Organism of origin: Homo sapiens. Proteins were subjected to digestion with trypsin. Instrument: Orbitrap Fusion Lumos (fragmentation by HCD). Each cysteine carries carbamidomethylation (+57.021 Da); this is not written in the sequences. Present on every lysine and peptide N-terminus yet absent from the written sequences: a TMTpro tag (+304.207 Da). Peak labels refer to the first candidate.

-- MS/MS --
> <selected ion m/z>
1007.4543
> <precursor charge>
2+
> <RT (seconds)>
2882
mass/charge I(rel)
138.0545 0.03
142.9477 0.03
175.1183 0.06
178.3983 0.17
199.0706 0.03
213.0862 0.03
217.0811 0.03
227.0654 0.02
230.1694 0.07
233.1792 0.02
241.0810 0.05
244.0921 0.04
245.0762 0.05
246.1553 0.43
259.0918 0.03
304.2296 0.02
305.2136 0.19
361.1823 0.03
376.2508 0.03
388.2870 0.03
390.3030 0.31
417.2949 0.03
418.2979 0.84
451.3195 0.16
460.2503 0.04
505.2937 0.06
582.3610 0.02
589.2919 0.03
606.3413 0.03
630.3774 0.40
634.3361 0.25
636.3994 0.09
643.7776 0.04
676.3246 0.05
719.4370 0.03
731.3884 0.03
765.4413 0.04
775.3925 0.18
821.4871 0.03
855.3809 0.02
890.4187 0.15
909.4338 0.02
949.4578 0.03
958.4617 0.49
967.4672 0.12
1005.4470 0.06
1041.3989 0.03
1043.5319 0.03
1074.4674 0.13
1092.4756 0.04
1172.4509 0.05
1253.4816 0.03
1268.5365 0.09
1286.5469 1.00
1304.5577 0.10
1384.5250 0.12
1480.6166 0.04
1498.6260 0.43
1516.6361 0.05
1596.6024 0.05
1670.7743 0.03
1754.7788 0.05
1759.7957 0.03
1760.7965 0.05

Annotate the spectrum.
1286.5469 is y12-H3PO4, 418.2979 is b1, 958.4617 is parent-H3PO4 2+, 246.1553 is y2, 1498.6260 is y14-H3PO4, 630.3774 is b3, 390.3030 is a1, 305.2136 is whole tag, 775.3925 is y7, 890.4187 is y8, 1074.4674 is y10-H3PO4, 1384.5250 is y12, 175.1183 is y1, 1005.4470 is y9, 676.3246 is y6, 1596.6024 is y14, 1172.4509 is y10, 643.7776 is y12-H3PO4 2+, 460.2503 is y4, 361.1823 is y3, 217.0811 is internal SE, 213.0862 is internal PD, 1670.7743 is b13-H3PO4, 589.2919 is y5, 199.0706 is internal SE-H2O

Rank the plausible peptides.
1. IPDPDS[Phospho]DDVSEVDAR - 99%

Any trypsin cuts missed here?
No missed cleavages.

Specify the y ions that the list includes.
y1, y2, y3, y4, y5, y6, y7, y8, y9, y10, y12 and y14.

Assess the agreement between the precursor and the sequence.
Theory gives m/z 1007.4523; the error is then +2.0 ppm.